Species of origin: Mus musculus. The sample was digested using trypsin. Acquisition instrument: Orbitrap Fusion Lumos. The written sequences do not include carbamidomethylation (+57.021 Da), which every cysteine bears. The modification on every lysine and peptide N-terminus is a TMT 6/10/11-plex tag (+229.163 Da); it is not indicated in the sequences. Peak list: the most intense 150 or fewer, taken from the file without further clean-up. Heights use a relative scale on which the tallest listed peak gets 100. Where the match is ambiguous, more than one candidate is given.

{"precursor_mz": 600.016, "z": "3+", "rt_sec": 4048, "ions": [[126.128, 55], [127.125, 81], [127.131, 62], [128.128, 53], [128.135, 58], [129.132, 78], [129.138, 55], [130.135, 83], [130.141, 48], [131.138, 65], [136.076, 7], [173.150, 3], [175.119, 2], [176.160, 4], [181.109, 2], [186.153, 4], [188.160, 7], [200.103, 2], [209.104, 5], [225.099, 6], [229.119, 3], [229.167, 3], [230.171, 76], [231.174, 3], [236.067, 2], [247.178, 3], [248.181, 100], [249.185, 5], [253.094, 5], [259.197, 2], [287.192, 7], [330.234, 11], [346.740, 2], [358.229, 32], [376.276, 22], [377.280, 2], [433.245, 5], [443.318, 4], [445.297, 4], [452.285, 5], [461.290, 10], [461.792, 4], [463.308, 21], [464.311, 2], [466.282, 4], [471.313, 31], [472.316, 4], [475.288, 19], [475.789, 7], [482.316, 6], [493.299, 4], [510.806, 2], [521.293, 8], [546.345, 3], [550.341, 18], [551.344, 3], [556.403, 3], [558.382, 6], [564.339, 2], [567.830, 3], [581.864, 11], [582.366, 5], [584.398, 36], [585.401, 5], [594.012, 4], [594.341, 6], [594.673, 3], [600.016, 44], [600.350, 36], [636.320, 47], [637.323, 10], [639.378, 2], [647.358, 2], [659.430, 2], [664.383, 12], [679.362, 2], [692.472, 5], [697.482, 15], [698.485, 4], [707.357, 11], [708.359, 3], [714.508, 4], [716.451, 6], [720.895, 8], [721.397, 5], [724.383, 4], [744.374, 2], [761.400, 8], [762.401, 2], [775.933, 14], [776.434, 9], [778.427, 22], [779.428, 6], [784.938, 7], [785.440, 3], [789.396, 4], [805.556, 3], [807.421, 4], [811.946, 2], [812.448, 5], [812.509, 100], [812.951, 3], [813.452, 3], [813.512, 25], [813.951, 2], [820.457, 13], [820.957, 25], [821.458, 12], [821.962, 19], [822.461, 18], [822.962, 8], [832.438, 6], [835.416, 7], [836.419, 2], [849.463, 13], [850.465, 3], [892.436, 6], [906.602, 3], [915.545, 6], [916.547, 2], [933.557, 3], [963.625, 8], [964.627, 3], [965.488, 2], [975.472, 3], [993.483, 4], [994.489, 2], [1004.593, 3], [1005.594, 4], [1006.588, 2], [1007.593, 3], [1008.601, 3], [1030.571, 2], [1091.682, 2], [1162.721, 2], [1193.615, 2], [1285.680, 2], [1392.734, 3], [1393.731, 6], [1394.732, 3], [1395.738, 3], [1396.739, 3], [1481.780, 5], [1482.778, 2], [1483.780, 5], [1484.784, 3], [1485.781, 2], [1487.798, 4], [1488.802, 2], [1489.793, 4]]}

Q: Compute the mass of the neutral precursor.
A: The value is 1797.026 Da, the product of (m/z − 1.00728) and 3.

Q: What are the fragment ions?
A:
376.28,y(1)
463.31,y(2)
550.34,y(3)
664.38,y(4)
778.43,y(5)
849.46,y(6)
358.23,b(1)
471.31,b(2)
584.40,b(3)
697.48,b(4)
812.51,b(5)
475.29,b(6)^2
510.81,b(7)^2
567.83,b(8)^2
445.30,y(2)-H2O
647.36,y(4)-NH3
761.40,y(5)-NH3
832.44,y(6)-NH3
466.28,b(6)-H2O^2
330.23,a(1)
443.32,a(2)
556.40,a(3)
594.01,p-H2O^3
594.34,p-NH3^3
600.02,p^3
181.11,internal HA-CO
209.10,internal HA
225.10,internal DH-CO
229.12,internal LD
253.09,internal DH
230.17,intact tag
126.13,tag reporter
127.13,tag reporter
127.13,tag reporter
128.13,tag reporter
128.14,tag reporter
129.13,tag reporter
129.14,tag reporter
130.14,tag reporter
130.14,tag reporter
131.14,tag reporter
231.17,intact tag+i
377.28,y(1)+i
464.31,y(2)+i
472.32,b(2)+i
475.79,b(6)^2+i
551.34,y(3)+i
585.40,b(3)+i
594.67,p-NH3^3+i
600.35,p^3+i
698.49,b(4)+i
762.40,y(5)-NH3+i
779.43,y(5)+i
813.51,b(5)+i
850.47,y(6)+i

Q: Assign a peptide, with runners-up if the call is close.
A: QLLLDHANNSSK (very strong, 99%)

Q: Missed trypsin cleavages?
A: Count: 0.

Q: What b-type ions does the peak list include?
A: b1, b2, b3, b4, b5, b6, b7 and b8.

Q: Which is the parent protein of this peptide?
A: Trifunctional enzyme subunit alpha, mitochondrial (Hadha, Q8BMS1), residues 748 to 759.